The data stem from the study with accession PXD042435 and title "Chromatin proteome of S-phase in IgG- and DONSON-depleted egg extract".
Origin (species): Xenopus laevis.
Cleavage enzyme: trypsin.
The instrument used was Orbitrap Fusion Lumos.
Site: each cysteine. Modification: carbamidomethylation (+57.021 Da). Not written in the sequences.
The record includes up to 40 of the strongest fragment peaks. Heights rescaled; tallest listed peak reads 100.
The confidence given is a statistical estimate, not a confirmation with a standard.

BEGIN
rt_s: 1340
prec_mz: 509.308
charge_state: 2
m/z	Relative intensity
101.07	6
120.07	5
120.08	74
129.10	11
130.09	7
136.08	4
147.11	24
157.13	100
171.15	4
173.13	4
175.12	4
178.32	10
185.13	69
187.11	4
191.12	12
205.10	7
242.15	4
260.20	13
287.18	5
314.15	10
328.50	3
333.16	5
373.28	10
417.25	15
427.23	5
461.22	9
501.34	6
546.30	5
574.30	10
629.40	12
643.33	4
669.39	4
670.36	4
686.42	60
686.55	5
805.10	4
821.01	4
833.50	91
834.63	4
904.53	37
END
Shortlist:
1. LAFGQQLLK, 99%
Modified residues: none; Chemical formula: C48H80N12O12; Theoretical neutral mass: 1016.6019 Da; Share of listed intensity explained: 83%; Neutral mass: 1016.601 Da; Order not shown by the fragments: none
Matched peaks:
a2 157.13
y7 833.50
imm(F) 120.08
b2 185.13
y6 686.42
y8 904.53
y1 147.11
y7 2+ 417.25
y2 260.20
y5 629.40
y1-H2O 129.10
y3 373.28
internal GQQ 314.15
internal FG 205.10
y1-NH3 130.09
y4 501.34
imm(Q) 101.07
internal GQQL 427.23
internal QL 242.15